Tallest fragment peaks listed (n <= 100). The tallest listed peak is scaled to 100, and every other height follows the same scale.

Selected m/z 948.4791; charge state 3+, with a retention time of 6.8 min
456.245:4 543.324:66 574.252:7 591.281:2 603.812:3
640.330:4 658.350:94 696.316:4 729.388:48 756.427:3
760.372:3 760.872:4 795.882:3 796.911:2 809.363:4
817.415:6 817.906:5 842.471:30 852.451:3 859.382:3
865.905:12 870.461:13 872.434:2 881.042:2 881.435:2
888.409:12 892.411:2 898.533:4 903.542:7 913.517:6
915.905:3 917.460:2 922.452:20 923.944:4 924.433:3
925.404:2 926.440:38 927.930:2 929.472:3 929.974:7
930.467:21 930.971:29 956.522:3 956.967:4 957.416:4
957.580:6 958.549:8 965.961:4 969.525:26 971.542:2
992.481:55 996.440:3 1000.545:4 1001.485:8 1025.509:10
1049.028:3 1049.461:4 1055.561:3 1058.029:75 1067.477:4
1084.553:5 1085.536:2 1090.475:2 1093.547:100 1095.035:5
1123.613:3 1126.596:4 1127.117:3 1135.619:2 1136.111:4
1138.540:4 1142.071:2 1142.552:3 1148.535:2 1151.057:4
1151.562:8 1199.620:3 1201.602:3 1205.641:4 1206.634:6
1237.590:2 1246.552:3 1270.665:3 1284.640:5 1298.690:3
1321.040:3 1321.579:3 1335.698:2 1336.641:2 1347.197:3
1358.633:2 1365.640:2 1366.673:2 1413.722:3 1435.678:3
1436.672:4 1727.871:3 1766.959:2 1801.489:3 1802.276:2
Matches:
* VDDMIGSGISDGVEELLLSALADPGLTR - 90%
Mods: none
Chemical formula: C121H203N31O45S
Precursor mass error: -4.1 ppm
Explained intensity: 33%
Order not shown by the fragments: V1-I5, G6-I9, S10-D11, G12-V13, E14-L18, P24-R28
Labelled peaks:
* 658.350 = y6
* 543.324 = y5
* 729.388 = y7
* 842.471 = y8
* 969.525 = y19-H2O^2
* 888.409 = b9
* 574.252 = b5
* 913.517 = y9
* 1000.545 = y10
* 1126.596 = y23-H2O^2
* 640.330 = y6-H2O
* 957.416 = b10-H2O
* 1246.552 = b13
* 1090.475 = b11

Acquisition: Protein digestion was performed with trypsin. MS2 spectra: CID, acquired on LTQ Orbitrap Velos.